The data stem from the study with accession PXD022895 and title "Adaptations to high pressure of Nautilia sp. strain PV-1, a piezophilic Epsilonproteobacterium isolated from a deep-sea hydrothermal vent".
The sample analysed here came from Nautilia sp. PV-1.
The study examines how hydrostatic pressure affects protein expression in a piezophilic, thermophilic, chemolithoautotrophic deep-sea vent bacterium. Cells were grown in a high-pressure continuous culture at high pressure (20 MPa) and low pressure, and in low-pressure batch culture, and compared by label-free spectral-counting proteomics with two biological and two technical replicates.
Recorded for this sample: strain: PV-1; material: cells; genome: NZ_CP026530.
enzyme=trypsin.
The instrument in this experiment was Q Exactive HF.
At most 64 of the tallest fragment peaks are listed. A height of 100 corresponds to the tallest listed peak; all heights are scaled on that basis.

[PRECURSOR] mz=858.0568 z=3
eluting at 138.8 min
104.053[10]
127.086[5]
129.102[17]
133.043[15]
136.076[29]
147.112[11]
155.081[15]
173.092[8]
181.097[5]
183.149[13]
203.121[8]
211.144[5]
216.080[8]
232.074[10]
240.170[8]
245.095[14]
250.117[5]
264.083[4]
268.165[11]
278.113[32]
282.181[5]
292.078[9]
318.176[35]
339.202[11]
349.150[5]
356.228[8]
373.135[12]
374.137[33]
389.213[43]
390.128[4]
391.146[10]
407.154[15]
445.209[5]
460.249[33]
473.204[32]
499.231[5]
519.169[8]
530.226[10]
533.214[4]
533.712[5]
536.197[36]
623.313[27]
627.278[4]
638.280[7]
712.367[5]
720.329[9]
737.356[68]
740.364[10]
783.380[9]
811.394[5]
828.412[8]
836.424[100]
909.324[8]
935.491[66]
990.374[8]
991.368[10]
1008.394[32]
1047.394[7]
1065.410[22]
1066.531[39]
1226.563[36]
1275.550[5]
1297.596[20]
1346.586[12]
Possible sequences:
1) YNEEPM(+15.99)EVGPLAC(+57.02)MVVNYAAGNK (confidence 99%)
Mass error: +1.6 ppm
Intensity explained: 89%
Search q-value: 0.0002
Protein: Quinone-reactive Ni/Fe-hydrogenase large chain (NAMH_0575, B9L8N3)
Location: 383-405
Precursor neutral mass: 2571.149 Da
Residues whose order the peaks leave open: Y1-N2, P5-E7, P10-L11, G21-N22
Fragment matches:
104.053[10] [Imm-M]
127.086[5] [int. GP-CO]
129.102[17] [y1-H2O]
133.043[15] [Imm-C(cam)]
136.076[29] [Imm-Y]
147.112[11] [y1]
155.081[15] [int. GP]
173.092[8] [unknown]
181.097[5] [unknown]
183.149[13] [int. PL-CO]
203.121[8] [unknown]
211.144[5] [int. PL]
216.080[8] [unknown]
232.074[10] [int. AC(+57.02)]
240.170[8] [unknown]
245.095[14] [int. PM(+15.99)]
250.117[5] [a2]
264.083[4] [int. C(+57.02)M-CO]
268.165[11] [int. GPL]
278.113[32] [b2]
282.181[5] [int. PLA]
292.078[9] [int. C(+57.02)M]
318.176[35] [y3]
339.202[11] [int. GPLA]
349.150[5] [int. NYA]
356.228[8] [unknown]
373.135[12] [int. NEE]
374.137[33] [int. EPM(+15.99)]
389.213[43] [y4]
390.128[4] [b3-NH3]
391.146[10] [int. C(+57.02)MV]
407.154[15] [b3]
445.209[5] [unknown]
460.249[33] [y5]
473.204[32] [int. PM(+15.99)EV]
499.231[5] [unknown]
519.169[8] [b4-NH3]
530.226[10] [int. PM(+15.99)EVG]
533.214[4] [unknown]
533.712[5] [unknown]
536.197[36] [b4]
623.313[27] [y6]
627.278[4] [int. PM(+15.99)EVGP]
638.280[7] [unknown]
712.367[5] [unknown]
720.329[9] [y7-NH3]
737.356[68] [y7]
740.364[10] [unknown]
783.380[9] [unknown]
811.394[5] [unknown]
828.412[8] [unknown]
836.424[100] [y8]
909.324[8] [b7]
935.491[66] [y9]
990.374[8] [unknown]
991.368[10] [b8-NH3]
1008.394[32] [b8]
1047.394[7] [unknown]
1065.410[22] [b9]
1066.531[39] [y10]
1226.563[36] [y11]
1275.550[5] [b11]
1297.596[20] [y12]
1346.586[12] [b12]